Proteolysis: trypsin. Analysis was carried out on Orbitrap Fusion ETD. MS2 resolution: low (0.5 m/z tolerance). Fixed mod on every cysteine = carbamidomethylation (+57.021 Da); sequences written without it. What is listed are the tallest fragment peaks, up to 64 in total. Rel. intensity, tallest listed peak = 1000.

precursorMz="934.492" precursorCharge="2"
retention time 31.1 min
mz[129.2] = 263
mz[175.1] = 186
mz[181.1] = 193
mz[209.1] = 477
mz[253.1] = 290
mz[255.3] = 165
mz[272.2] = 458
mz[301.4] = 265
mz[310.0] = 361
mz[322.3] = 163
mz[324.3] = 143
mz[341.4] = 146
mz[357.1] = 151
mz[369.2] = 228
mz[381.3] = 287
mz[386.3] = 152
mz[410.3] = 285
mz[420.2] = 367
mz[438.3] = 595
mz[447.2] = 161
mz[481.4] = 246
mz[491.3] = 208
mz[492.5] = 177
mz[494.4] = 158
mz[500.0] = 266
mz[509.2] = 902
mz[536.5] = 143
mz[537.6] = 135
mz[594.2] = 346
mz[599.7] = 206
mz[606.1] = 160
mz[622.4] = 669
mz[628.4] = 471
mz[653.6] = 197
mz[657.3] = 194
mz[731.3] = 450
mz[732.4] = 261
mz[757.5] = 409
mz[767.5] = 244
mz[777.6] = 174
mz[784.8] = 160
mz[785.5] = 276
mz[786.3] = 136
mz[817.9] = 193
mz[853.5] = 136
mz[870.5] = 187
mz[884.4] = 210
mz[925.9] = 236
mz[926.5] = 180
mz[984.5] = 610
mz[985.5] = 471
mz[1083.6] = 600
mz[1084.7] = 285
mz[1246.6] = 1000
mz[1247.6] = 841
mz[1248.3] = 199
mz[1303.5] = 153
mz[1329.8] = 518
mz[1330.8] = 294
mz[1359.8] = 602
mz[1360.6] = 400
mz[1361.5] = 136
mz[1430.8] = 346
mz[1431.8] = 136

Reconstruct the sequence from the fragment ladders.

At charge 2+, a precursor m/z of 934.492 gives a neutral mass of 1866.969 Da.

y series, C-terminal residue first, counted from water plus a proton (19.018):
y1 175.1: +156.1 = R
y2 272.2: +97.1 = P
y3 386.3: +114.1 = N
y5 628.4: +242.1 = tentatively E + L/I, or K/Q + N, order unknown
y6 757.5: +129.1 = E
y7 870.5: +113.0 = L/I
y8 984.5: +114.0 = N
y9 1083.6: +99.1 = V
y10 1246.6: +163.0 = Y
y11 1359.8: +113.2 = L/I
y12 1430.8: +71.0 = A
Going from the last y ion to the whole peptide (MH+): 437.2 = residues left unassigned

b series, N-terminal residue first, counted from a proton (1.007):
b 301.4: +300.4 = tentatively H + Y, or N + W, order unknown
b 438.3: +136.9 = H
b 509.2: +70.9 = A
b 622.4: +113.2 = L/I
b 785.5: +163.1 = Y
b 884.4: +98.9 = V

Reading, N- to C-terminus: [gap 300.4]HALYVNLE[gap 242.1]NPR (unresolved stretches are given as masses). Read L as L or I.

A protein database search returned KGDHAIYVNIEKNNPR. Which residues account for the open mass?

The gap of 300.4 is KGD, calculated 300.143.
The gap of 242.1 is KN, calculated 242.138.
The whole peptide comes to 1866.970 Da, against 1866.969 measured.

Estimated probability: 0.99
Identified fragments:
175.1: y1
255.3: y2-17
272.2: y2
301.4: b3
369.2: y3-17
386.3: y3
410.3: a4
420.2: b4-18
438.3: b4
481.4: a5
491.3: b5-18
500.0: b9^2 or y4
509.2: b5
622.4: b6
628.4: y5
757.5: y6
767.5: b7-18
784.8: y13^2
785.5: b7
786.3: b7 M+1
853.5: y7-17
870.5: y7
884.4: b8
925.9: precursor-18^2
984.5: y8
985.5: y8 M+1
1083.6: y9
1084.7: y9 M+1
1246.6: y10
1247.6: y10 M+1
1359.8: y11
1360.6: y11 M+1
1430.8: y12
1431.8: y12 M+1